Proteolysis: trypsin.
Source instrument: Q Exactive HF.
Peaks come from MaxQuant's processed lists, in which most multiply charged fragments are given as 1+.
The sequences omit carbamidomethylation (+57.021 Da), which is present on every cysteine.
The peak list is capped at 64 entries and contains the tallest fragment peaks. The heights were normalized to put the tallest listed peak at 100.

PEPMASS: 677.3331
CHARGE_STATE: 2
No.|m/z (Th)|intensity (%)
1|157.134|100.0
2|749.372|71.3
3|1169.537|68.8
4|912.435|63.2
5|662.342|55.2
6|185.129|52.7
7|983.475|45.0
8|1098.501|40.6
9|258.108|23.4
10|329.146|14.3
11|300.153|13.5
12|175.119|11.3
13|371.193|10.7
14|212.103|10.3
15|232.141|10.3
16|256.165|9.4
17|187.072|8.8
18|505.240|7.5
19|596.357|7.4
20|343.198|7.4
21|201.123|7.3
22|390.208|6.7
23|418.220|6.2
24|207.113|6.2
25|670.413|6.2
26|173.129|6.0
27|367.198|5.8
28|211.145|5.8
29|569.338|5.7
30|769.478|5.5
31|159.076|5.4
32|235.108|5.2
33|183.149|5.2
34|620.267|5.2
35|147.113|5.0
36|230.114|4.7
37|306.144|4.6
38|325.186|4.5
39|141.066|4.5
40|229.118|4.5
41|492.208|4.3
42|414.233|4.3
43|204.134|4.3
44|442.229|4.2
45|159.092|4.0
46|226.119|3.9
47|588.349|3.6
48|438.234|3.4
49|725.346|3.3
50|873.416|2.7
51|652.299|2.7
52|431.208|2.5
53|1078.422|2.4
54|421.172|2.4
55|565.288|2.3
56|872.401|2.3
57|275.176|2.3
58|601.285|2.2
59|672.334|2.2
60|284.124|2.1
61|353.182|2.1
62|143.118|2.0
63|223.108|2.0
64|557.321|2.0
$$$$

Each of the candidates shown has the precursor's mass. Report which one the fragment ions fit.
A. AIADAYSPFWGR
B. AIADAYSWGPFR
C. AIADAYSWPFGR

AIADAYSPFWGR, candidate A. b and y ions matched: 14 for A, 11 for B and 12 for C.

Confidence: 99%
Assigned peaks:
m/z 175.119: y1 +R
m/z 232.141: y2 +G
m/z 418.220: y3 +W
m/z 565.288: y4 +F
m/z 662.342: y5 +P
m/z 749.372: y6 +S
m/z 912.435: y7 +Y
m/z 983.475: y8 +A
m/z 1098.501: y9 +D
m/z 1169.537: y10 +A
m/z 185.129: b2 +AI
m/z 256.165: b3 +A
m/z 371.193: b4 +D
m/z 442.229: b5 +A
m/z 353.182: b4-18
m/z 157.134: a2
m/z 343.198: a4
m/z 414.233: a5
m/z 159.076: int AD-28
m/z 187.072: int AD
m/z 207.113: int AY-28
m/z 235.108: int AY
m/z 258.108: int ADA
m/z 300.153: int IAD
m/z 421.172: int ADAY
m/z 431.208: int PFW
m/z 159.092: immonium W